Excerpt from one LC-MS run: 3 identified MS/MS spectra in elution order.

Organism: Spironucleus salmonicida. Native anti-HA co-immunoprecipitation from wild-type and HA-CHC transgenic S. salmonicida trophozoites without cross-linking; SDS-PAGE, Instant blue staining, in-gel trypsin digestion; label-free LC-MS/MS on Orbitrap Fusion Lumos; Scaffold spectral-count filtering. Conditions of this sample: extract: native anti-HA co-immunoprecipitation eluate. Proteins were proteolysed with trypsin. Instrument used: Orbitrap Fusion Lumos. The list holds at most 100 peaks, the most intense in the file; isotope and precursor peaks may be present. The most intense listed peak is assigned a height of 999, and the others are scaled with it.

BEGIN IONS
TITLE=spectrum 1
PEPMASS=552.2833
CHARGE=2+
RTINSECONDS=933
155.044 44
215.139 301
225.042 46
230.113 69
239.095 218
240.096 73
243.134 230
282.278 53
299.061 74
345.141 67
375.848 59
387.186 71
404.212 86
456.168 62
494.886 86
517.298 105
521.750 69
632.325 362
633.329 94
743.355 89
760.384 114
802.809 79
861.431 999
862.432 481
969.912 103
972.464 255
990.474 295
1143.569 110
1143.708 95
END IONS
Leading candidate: IETQDIQEK
ID confidence: 99%
Mods: none; Chemical formula: C46H78N12O19; Theoretical neutral mass: 1102.5506 Da; Precursor neutral mass: 1102.552 Da; Order taken from the database: Q7-K9
Peak labels:
m/z 404.21: y3
m/z 517.30: y4
m/z 632.33: y5
m/z 760.38: y6
m/z 861.43: y7
m/z 990.47: y8
m/z 243.13: b2
m/z 387.19: y3-NH3
m/z 743.36: y6-NH3
m/z 972.46: y8-H2O
m/z 215.14: a2
m/z 230.11: int. TQ
m/z 345.14: int. TQD
m/z 633.33: y5 iso1
m/z 862.43: y7 iso1

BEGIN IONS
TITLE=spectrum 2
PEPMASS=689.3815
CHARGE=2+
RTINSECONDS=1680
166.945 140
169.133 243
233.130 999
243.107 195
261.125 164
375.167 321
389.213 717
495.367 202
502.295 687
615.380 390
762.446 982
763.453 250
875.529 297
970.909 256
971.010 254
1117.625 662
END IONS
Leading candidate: M[+15.9949]INQIFIINQK
ID confidence: 99%
Mods: oxidation on M1; Chemical formula: C62H104N16O17S; Theoretical neutral mass: 1376.7486 Da; Precursor neutral mass: 1376.748 Da; Order taken from the database: M1-I2, N9-K11
Peak labels:
m/z 389.21: y3
m/z 502.30: y4
m/z 615.38: y5
m/z 762.45: y6
m/z 875.53: y7
m/z 1117.63: y9
m/z 261.13: b2
m/z 375.17: b3
m/z 233.13: a2
m/z 243.11: int. NQ
m/z 763.45: y6 iso1

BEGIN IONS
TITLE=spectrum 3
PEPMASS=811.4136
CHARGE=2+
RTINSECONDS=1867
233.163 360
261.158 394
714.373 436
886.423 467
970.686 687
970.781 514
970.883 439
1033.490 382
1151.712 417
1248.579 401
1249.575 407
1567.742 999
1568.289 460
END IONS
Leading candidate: FIITNFGDAPELER
ID confidence: 90%
Mods: none; Chemical formula: C74H112N18O23; Theoretical neutral mass: 1620.8148 Da; Precursor neutral mass: 1620.813 Da; Order taken from the database: F1-I2, T4-N5, G7-D8, A9-R14
Peak labels:
m/z 714.37: y6
m/z 886.42: y8
m/z 1033.49: y9
m/z 1248.58: y11
m/z 261.16: b2
m/z 233.16: a2
m/z 1249.58: y11 iso1